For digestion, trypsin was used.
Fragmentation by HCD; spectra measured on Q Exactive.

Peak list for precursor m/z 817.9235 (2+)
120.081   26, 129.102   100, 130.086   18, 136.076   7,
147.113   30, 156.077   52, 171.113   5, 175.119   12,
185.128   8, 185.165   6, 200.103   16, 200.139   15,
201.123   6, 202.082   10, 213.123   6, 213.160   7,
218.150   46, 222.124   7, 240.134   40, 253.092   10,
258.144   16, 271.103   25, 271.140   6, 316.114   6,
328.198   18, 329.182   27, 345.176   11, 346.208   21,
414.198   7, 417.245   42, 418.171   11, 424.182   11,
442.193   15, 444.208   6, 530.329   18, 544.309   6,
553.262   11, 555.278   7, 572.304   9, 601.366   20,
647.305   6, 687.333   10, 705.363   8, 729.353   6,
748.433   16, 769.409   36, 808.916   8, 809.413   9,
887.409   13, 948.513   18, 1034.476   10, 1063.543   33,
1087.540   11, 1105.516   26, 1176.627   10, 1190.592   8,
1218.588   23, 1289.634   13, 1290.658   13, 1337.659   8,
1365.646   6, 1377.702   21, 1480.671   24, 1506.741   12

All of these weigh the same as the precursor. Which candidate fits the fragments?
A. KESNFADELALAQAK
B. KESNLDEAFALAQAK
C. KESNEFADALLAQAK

Final answer: B, KESNLDEAFALAQAK.

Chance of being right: 0.99
Peak labels:
* 147.113 = y1 +K
* 218.150 = y2 +A
* 346.208 = y3 +Q
* 417.245 = y4 +A
* 530.329 = y5 +L
* 601.366 = y6 +A
* 748.433 = y7 +F
* 948.513 = y9 +EA
* 1063.543 = y10 +D
* 1176.627 = y11 +L
* 1290.658 = y12 +N
* 1377.702 = y13 +S
* 1506.741 = y14 +E
* 258.144 = b2 +KE
* 345.176 = b3 +S
* 572.304 = b5 +NL
* 687.333 = b6 +D
* 887.409 = b8 +EA
* 444.208 = b8++
* 1034.476 = b9 +F
* 1105.516 = b10 +A
* 553.262 = b10++
* 1218.588 = b11 +L
* 1289.634 = b12 +A
* 129.102 = y1-H2O
* 130.086 = y1-NH3
* 200.139 = y2-H2O
* 201.123 = y2-NH3
* 328.198 = y3-H2O
* 329.182 = y3-NH3
* 240.134 = b2-H2O
* 442.193 = b4-NH3
* 555.278 = b5-NH3
* 544.309 = a5
* 808.916 = precursor-H2O++
* 809.413 = precursor-NH3++
* 185.128 = internal AL
* 200.103 = internal AQ
* 202.082 = internal SN
* 271.140 = internal AQA
* 316.114 = internal DEA
* 120.081 = imm(F)